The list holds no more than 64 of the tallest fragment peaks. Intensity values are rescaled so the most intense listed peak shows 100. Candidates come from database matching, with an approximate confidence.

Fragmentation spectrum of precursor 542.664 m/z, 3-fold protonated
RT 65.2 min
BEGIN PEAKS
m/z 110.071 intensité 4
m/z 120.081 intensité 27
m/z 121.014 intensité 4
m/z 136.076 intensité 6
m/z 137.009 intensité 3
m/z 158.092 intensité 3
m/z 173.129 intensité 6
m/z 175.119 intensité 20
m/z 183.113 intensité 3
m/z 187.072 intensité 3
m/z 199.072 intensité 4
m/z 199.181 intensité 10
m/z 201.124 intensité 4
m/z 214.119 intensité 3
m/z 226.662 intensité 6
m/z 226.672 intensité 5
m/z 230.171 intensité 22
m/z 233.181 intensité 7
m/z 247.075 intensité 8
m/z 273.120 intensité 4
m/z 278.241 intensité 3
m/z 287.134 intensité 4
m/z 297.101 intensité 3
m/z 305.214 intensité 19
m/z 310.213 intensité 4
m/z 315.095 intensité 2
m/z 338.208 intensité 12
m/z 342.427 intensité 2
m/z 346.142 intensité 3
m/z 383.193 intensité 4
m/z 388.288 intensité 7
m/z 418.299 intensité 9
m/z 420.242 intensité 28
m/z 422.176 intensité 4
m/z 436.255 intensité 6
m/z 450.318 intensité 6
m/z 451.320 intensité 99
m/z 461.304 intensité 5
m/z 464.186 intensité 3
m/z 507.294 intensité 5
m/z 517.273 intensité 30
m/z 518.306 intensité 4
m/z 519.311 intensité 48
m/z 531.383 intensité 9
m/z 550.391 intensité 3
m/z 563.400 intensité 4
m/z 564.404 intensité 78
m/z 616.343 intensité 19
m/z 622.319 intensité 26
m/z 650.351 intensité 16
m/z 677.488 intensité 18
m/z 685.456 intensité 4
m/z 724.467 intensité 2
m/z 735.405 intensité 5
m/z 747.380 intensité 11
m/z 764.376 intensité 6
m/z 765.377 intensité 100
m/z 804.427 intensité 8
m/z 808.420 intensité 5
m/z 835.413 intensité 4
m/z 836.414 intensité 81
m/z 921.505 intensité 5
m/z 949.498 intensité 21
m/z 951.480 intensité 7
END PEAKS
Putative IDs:
  [+304.2071]-DVMDALILK[+304.2071] | confident
Chemical formula: C61[13C]14H130N12[15N]4O20S | Theoretical neutral mass: 1624.9719 Da | Explained intensity: 60% | Bond coverage: 8 of 8 | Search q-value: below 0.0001 | Taxon: Homo sapiens | Precursor neutral mass: 1624.970 Da | Residues the ladder does not order: none
Interpreted peaks:
| m/z | ion |
|---|---|
| 187.072 | internal DA |
| 247.075 | internal MD |
| 305.214 | cleaved tag |
| 346.142 | internal VMD |
| 420.242 | b1 |
| 451.320 | y1 |
| 519.311 | b2 |
| 564.404 | y2 |
| 650.351 | b3 |
| 677.488 | y3 |
| 765.377 | b4 |
| 808.420 | a5 |
| 836.414 | b5 |
| 921.505 | a6 |
| 949.498 | b6 |

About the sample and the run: This one is from Homo sapiens. Conditions of this sample: strain: LNCaP; material: nuclear lysate. Peptides were generated by digestion with trypsin. MS/MS on Orbitrap Exploris 480, fragmentation by HCD.